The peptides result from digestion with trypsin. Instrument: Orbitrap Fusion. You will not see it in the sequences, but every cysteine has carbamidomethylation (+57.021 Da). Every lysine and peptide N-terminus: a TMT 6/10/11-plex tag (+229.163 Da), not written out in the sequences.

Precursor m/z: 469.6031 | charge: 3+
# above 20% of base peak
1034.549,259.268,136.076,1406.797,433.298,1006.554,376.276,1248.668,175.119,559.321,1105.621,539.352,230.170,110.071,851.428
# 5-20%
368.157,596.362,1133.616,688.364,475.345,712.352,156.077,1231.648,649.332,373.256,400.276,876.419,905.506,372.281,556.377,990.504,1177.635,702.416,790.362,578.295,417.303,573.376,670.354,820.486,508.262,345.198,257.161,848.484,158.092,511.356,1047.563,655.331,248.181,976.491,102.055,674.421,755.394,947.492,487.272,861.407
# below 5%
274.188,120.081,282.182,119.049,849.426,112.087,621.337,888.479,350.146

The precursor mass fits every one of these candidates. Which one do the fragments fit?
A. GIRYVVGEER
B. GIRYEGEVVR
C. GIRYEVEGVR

B, GIRYEGEVVR. Tally of matched b and y ions: 5 for A, 12 for B and 9 for C.

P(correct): 0.99
Identified fragments:
b7	1034.55
immonium Y	136.08
precursor	1406.80
a7	1006.55
y1	175.12
y5	559.32
a8	1105.62
b3-NH3	539.35
whole tag	230.17
y7	851.43
b8	1133.62
y6	688.36
y3	373.26
b2	400.28
b6	905.51
a2	372.28
b3	556.38
y8-NH3	990.50
b4-NH3	702.42
y6-H2O	670.35
a5	820.49
y2-NH3	257.16
b5	848.48
y1-NH3	158.09
immonium E	102.06
y2	274.19
immonium R-NH3	112.09
b6-NH3	888.48